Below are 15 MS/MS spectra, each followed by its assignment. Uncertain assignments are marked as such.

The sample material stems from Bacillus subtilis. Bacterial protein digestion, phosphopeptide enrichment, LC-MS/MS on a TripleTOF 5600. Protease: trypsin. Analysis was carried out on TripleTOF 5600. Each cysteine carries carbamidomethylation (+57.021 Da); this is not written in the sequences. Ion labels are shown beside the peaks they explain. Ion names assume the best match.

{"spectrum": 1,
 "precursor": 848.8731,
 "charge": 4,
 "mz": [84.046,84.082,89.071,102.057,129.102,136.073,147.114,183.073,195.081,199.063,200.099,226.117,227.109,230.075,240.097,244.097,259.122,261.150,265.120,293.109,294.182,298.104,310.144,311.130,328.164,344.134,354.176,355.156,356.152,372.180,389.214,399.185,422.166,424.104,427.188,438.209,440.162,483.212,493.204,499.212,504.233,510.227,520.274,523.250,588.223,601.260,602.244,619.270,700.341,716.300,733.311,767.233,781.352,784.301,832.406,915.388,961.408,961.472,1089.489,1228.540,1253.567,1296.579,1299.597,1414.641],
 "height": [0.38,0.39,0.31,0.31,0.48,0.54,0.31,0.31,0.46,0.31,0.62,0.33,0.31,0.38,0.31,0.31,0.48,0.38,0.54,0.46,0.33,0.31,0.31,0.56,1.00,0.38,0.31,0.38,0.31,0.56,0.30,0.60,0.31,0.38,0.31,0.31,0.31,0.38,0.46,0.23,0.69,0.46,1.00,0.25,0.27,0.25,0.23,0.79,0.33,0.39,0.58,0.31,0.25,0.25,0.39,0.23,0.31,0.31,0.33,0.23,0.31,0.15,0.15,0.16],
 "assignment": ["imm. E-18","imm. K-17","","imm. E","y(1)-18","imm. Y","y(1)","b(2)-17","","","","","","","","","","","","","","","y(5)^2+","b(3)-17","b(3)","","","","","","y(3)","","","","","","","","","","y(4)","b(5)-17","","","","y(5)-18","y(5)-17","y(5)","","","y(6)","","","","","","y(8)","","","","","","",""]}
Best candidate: AQQAQGGANAEGKADDNVVDAEYEEVNDDQNK
Confidence: tentative, 60%
Other contenders: none close

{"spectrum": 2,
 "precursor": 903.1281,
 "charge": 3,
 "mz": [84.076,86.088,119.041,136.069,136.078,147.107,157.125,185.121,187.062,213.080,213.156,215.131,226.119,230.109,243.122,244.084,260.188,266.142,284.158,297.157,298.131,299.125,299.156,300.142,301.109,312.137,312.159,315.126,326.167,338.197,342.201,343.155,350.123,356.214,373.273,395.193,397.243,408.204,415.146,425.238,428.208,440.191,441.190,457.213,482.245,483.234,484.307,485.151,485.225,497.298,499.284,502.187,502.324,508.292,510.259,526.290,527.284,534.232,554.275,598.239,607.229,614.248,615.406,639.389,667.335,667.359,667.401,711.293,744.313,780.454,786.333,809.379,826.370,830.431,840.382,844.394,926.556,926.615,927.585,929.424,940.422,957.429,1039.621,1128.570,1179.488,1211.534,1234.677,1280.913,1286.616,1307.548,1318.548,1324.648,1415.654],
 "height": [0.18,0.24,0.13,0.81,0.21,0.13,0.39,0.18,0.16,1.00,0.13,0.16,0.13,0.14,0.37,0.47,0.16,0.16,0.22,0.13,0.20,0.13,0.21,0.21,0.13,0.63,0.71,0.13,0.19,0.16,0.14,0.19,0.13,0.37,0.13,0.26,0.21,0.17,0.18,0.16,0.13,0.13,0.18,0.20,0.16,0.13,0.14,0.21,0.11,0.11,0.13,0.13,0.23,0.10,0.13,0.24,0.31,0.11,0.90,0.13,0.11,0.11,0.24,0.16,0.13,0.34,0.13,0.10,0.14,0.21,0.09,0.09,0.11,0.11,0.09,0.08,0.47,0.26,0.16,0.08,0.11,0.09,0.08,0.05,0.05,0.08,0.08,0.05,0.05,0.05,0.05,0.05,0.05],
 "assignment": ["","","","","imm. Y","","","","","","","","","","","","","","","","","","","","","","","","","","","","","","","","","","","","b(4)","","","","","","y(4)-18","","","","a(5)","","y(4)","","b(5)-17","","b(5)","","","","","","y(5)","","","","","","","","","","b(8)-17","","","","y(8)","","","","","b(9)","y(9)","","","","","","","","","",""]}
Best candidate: AIDQVSNDNAQGEYYLPDVIEILK
Confidence: good, 90%
Other contenders: none close
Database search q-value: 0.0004; Stretches of unproven order: A1-Q4, S6-N9, A10-Y15, P17-V19, E21-K24

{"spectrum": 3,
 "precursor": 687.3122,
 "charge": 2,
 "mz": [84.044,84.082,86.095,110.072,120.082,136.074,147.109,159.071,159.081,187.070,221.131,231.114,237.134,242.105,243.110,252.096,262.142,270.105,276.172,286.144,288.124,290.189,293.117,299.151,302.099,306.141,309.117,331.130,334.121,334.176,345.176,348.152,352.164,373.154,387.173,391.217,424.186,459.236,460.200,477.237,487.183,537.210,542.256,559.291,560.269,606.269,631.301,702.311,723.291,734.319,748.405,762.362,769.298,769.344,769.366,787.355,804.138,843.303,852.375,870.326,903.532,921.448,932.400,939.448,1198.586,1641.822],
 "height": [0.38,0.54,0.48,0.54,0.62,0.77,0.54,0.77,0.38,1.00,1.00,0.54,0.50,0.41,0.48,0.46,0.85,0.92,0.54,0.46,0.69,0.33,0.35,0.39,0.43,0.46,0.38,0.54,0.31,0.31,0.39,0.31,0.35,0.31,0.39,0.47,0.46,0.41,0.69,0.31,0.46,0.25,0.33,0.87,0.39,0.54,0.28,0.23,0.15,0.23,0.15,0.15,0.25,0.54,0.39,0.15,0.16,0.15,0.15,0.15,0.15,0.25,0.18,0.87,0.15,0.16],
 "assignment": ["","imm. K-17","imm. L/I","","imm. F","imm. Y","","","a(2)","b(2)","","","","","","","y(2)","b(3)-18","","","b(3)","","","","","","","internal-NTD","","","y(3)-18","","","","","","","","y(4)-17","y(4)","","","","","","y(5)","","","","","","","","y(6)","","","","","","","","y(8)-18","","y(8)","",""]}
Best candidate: DATFGIYENTDK
Confidence: firm, 99%
Other contenders: none close
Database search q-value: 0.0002; Stretches of unproven order: D1-A2, G5-I6, N9-T10, D11-K12

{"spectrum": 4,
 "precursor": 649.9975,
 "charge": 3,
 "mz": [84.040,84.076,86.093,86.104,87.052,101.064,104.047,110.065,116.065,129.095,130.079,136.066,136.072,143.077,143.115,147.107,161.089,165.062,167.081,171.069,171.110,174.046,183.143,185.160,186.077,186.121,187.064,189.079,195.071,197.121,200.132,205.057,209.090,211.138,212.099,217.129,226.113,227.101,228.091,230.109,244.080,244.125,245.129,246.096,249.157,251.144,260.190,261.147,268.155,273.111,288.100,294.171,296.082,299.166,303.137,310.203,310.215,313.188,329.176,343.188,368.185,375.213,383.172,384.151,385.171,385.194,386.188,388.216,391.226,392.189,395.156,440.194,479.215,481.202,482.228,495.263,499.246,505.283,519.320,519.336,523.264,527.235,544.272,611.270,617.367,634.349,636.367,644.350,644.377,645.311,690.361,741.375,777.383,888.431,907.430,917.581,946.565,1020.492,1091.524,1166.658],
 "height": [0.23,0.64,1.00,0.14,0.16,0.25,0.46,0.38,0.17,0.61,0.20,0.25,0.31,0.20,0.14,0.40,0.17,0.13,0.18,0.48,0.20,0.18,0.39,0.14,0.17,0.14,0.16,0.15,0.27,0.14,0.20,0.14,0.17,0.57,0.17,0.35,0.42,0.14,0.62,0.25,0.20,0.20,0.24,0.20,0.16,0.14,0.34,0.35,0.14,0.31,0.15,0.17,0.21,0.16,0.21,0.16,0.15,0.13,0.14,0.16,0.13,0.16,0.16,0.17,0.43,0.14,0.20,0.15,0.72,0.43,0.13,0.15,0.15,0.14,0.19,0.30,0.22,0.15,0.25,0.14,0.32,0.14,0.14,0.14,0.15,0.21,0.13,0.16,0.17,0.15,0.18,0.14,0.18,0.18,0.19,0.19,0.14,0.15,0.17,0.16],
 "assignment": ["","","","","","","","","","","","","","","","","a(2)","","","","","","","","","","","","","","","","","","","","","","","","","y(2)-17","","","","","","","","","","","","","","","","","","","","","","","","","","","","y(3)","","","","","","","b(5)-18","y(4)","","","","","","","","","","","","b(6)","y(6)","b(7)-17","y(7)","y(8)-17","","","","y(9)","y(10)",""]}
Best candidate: TSNITQLVADQSGQIMNK
Confidence: good, 90%
Other contenders: none close
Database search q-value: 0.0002; Stretches of unproven order: T1-Q6, L7-V8, D10-Q11, G13-Q14, M16-K18

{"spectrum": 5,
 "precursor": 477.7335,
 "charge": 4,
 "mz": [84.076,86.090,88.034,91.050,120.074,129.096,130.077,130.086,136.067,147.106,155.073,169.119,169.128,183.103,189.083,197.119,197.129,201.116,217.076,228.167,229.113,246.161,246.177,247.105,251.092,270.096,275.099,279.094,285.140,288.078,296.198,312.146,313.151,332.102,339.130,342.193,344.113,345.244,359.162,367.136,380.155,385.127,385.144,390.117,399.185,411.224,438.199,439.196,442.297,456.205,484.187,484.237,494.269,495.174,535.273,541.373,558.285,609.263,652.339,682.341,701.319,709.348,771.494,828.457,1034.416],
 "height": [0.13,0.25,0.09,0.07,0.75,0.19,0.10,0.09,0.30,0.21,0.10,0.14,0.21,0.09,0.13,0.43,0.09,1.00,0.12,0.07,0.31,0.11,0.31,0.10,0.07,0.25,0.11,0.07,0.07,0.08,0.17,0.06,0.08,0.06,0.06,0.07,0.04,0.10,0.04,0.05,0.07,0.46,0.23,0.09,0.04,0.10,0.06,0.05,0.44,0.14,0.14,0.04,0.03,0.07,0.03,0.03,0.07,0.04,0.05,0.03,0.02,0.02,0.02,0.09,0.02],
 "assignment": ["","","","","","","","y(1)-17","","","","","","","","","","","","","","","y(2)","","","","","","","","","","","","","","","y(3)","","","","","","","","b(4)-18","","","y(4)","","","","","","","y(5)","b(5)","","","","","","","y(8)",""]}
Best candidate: DLLSEYDFPGDDVPVVK
Confidence: good, 90%
Other contenders: none close
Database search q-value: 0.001; Stretches of unproven order: D1-E5, Y6-P9, G10-D12, V16-K17

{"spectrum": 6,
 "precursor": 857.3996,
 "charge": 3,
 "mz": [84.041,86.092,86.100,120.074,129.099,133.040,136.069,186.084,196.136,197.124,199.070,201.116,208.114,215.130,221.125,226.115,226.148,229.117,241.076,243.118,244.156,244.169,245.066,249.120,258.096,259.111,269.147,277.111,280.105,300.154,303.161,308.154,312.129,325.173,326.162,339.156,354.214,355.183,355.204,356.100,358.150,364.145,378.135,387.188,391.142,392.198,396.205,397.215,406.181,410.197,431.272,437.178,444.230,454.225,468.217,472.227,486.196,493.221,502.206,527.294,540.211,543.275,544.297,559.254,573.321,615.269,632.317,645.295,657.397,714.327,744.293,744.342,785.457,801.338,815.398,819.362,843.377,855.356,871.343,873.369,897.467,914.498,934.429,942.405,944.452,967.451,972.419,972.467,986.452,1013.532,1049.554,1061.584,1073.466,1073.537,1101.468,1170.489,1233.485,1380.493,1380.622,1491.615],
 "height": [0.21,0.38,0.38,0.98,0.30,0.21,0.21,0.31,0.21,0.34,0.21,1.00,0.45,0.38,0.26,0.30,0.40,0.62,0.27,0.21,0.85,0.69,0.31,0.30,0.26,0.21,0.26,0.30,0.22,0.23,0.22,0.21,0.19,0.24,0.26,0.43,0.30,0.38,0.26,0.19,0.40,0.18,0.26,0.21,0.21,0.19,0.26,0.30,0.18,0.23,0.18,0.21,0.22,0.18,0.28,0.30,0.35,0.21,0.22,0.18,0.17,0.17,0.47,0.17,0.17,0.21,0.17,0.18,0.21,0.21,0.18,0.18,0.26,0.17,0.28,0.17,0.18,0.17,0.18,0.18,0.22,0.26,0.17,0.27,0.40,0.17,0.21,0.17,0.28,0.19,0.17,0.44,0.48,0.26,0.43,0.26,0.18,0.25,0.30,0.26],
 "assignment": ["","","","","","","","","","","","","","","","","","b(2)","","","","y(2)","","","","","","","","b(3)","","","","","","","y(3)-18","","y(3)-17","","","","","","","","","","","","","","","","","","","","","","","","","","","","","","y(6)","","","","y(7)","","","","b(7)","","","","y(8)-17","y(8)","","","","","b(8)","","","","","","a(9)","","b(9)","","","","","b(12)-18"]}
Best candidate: DLAEEREEECFTFEQITAQPK
Confidence: good, 90%
Other contenders: none close
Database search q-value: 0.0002; Stretches of unproven order: D1-L2, E4-E7, C10-F13, I16-Q19, P20-K21

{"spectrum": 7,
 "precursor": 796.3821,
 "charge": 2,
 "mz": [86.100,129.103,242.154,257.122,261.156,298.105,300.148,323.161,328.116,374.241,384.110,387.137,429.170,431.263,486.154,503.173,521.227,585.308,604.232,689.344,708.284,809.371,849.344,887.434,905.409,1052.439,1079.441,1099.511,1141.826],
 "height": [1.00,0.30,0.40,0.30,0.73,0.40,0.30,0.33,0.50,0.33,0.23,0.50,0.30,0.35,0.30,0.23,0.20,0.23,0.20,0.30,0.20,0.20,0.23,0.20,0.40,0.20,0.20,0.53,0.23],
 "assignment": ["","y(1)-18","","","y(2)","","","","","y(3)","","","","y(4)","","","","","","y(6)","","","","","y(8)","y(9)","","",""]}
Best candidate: GLIQQM(+15.99)TDEEGLNK
Confidence: good, 90%
Other contenders: none close
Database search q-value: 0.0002; Stretches of unproven order: G1-Q5, T7-D8, N13-K14

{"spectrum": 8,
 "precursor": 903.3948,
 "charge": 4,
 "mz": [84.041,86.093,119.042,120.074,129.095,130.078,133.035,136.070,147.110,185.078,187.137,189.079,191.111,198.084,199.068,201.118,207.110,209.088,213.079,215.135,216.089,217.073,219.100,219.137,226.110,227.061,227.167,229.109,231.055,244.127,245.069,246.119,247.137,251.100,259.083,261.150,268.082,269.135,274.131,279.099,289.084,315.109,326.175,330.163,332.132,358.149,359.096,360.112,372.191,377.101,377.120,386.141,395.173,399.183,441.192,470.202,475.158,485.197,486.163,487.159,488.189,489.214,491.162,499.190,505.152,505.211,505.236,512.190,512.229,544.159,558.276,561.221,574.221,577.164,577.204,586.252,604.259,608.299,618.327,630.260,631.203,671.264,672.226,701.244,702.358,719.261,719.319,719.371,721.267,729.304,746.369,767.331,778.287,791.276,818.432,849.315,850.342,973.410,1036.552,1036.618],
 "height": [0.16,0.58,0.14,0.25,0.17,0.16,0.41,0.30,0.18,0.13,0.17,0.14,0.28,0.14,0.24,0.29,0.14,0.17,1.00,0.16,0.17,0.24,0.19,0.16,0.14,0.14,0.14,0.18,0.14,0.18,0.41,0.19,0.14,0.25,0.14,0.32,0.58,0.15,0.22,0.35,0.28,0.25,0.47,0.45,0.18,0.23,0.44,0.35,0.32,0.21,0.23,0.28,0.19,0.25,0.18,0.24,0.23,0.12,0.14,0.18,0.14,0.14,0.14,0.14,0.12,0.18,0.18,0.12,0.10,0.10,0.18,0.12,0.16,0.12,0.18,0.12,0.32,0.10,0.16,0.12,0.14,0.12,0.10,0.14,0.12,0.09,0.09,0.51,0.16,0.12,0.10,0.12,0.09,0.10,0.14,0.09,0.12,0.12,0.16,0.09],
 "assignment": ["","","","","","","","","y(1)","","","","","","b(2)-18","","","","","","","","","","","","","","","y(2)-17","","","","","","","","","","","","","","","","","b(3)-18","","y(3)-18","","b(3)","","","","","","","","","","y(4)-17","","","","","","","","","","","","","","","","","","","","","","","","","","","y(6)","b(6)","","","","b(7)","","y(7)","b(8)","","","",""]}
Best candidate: DTCIACGACGAAAPDIYDYDDEGIAFVTLDENK
Confidence: tentative, 60%
Other contenders: none close

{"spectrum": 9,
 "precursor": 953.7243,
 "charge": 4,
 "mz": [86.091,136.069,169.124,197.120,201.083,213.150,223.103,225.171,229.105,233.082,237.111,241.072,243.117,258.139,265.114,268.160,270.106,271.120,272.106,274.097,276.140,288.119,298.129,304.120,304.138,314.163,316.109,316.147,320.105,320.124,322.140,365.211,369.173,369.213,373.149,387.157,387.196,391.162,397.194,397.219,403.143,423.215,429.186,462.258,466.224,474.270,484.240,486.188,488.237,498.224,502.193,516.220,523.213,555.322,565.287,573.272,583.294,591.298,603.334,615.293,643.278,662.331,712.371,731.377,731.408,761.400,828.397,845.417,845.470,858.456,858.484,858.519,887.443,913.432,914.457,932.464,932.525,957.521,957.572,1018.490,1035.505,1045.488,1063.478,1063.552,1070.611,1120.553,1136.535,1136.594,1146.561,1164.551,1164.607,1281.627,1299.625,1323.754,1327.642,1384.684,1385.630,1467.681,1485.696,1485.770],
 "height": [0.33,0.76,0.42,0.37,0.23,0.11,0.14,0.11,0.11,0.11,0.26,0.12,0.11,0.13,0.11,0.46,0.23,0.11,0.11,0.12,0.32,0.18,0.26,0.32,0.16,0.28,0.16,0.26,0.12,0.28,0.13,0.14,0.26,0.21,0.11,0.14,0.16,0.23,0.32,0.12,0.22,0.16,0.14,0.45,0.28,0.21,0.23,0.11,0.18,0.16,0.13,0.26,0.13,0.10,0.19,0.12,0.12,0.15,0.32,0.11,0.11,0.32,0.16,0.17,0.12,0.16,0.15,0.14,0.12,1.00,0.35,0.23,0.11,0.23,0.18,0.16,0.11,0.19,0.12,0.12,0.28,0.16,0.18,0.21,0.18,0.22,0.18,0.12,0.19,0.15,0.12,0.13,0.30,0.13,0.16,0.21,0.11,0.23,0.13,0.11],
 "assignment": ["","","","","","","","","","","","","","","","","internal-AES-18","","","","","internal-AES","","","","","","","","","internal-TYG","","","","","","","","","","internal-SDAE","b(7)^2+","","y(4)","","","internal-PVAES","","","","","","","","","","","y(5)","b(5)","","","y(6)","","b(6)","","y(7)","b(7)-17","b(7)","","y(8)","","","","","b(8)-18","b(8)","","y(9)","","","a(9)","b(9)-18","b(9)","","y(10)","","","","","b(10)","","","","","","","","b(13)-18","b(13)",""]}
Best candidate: RLGFEQNSMTYGTYASYSAVISDAELVPVAESVEK
Confidence: good, 90%
Other contenders: none close
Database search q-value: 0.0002; Stretches of unproven order: R1-E5, Y11-T13, Y14-E25, S32-K35

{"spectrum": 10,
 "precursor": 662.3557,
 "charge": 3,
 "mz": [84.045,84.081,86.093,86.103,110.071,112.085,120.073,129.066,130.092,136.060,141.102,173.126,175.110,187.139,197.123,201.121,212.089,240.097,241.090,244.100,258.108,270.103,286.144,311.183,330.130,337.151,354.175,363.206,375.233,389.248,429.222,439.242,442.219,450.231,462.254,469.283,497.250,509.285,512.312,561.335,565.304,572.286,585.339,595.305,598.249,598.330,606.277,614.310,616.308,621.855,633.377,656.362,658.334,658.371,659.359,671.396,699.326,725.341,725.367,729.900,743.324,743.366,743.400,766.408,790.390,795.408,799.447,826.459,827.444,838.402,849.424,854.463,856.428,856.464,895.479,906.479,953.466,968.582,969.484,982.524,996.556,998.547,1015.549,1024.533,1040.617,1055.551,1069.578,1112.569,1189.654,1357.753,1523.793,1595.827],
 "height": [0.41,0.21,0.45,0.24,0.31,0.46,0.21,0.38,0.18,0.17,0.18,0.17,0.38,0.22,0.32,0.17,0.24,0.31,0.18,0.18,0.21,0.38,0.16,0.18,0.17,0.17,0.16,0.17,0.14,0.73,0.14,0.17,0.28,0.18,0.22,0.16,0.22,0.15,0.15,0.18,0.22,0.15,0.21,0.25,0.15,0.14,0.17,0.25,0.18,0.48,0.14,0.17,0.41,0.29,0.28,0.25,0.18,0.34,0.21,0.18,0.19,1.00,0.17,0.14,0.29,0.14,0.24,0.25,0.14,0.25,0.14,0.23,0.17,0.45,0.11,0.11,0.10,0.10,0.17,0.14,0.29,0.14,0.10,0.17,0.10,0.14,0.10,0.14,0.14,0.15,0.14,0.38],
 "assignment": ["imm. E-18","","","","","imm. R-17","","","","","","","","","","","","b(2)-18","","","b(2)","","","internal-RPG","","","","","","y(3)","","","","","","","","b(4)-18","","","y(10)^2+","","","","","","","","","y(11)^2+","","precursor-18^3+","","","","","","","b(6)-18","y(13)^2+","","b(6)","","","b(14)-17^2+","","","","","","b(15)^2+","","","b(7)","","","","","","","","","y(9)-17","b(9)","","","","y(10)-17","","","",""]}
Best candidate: EQLRTDLPAFRPGDTLR
Confidence: good, 90%
Other contenders: none close
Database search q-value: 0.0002; Stretches of unproven order: E1-Q2, L3-R4, T5-D6, P8-A9, F10-D14, L16-R17

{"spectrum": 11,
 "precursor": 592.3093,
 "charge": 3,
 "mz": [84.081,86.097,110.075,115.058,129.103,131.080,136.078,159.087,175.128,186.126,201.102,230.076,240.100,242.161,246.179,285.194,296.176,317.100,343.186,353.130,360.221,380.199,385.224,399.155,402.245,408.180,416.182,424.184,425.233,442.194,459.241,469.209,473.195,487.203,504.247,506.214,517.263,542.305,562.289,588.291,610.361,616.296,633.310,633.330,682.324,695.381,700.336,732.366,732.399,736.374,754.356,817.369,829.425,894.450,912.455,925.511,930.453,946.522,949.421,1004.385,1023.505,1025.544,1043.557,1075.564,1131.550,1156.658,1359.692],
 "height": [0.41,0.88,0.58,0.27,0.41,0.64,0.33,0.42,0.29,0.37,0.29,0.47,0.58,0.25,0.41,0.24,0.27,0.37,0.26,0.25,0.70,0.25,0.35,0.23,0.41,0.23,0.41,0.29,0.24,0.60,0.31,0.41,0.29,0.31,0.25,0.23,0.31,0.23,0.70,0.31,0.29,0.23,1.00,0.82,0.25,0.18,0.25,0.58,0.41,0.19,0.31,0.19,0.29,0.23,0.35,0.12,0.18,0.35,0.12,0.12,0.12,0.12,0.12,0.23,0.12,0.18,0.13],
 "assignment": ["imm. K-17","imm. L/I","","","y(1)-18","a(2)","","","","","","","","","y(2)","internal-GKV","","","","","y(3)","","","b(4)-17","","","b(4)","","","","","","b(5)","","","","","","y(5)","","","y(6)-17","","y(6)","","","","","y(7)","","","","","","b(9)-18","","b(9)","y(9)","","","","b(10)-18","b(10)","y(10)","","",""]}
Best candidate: SAEQGKVETLVASDNVK
Confidence: firm, 99%
Other contenders: none close
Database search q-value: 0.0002; Stretches of unproven order: S1-Q4, K6-V7, S13-D14, V16-K17

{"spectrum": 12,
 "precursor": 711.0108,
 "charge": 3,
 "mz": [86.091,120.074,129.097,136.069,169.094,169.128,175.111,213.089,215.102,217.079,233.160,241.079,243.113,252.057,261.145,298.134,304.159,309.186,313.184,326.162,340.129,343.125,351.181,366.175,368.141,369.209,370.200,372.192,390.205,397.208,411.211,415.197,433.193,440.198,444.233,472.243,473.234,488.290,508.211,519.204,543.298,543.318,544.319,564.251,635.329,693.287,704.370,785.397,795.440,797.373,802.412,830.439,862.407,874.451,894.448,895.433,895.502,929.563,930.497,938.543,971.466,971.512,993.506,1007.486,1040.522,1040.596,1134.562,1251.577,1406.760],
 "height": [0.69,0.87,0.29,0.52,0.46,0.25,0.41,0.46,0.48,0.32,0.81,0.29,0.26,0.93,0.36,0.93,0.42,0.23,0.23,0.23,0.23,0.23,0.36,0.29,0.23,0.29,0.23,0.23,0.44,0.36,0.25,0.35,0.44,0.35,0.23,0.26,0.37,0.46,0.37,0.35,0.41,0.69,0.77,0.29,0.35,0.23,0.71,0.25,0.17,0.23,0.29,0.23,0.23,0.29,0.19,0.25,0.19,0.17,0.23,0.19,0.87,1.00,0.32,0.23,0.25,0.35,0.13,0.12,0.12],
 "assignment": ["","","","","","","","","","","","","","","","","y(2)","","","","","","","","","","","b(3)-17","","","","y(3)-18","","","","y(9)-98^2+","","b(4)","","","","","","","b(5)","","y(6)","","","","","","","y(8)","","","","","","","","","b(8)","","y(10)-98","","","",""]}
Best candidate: KPYVM(+15.99)VCVPS(+79.97)GITAVEER
Confidence: good, 85%
Other contenders: none close
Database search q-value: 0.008; Stretches of unproven order: K1-V4, V6-V8, P9-S10, G11-I12, T13-E16, E17-R18

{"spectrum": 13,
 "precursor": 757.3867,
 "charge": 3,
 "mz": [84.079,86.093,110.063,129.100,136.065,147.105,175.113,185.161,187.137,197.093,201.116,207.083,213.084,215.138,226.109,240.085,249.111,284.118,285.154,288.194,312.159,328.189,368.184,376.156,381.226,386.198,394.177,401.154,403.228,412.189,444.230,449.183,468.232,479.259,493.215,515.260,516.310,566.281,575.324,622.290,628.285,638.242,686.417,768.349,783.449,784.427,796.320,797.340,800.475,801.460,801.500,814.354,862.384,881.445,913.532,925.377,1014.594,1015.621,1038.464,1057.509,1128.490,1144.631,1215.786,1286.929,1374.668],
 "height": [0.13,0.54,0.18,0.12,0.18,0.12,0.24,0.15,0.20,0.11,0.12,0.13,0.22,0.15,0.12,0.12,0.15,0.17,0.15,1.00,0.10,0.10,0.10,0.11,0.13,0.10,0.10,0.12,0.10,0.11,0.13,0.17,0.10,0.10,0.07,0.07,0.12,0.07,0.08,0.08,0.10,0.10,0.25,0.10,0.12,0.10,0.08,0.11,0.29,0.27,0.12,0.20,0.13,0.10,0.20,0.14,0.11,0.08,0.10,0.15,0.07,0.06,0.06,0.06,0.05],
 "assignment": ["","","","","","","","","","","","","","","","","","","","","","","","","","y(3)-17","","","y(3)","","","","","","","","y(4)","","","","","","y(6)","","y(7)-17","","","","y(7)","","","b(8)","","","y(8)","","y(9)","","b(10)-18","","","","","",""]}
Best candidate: LASHSCGTIEAETINGLIDLR
Confidence: good, 90%
Other contenders: none close
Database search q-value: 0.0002; Stretches of unproven order: L1-T8, I9-E12, G16-L17, D19-R21

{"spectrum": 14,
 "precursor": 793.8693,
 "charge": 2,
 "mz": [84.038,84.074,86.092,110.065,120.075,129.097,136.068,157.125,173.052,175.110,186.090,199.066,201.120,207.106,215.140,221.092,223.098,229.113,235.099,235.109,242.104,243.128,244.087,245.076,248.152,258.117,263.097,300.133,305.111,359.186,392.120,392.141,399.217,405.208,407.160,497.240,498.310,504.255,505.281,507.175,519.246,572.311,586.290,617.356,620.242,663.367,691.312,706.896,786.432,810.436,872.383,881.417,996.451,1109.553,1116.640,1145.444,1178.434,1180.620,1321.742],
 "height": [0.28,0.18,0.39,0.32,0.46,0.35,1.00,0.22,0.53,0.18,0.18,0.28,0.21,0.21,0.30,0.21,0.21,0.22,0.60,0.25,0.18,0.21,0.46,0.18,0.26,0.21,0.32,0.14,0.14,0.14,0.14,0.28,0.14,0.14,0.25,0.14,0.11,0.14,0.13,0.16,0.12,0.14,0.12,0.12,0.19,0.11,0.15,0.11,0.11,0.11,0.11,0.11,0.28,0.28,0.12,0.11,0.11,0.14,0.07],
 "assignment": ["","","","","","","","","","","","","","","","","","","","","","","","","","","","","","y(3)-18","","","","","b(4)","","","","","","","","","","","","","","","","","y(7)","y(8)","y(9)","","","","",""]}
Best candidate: DGAYAIDFEDLETK
Confidence: good, 90%
Other contenders: none close
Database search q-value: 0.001; Stretches of unproven order: D1-Y4, F8-K14

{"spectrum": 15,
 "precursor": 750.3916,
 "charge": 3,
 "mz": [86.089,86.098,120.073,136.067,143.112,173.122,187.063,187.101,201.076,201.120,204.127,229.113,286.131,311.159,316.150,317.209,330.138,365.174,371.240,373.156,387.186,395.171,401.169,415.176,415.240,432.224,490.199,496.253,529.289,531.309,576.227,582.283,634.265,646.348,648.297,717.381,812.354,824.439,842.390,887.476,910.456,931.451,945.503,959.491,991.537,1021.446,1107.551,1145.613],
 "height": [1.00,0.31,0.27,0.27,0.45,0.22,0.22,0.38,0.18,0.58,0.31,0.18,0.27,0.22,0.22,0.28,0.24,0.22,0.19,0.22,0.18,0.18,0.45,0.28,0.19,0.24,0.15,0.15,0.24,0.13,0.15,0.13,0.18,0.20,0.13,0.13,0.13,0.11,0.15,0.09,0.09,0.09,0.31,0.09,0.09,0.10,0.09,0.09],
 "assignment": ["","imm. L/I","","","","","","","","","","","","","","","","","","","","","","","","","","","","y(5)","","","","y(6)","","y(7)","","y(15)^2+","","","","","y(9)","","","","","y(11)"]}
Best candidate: GLDSGTAFEILSIDIADVDIGK
Confidence: good, 90%
Other contenders: none close
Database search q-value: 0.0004; Stretches of unproven order: G1-A7, F8-L11, S12-I13, D14-I15, V18-K22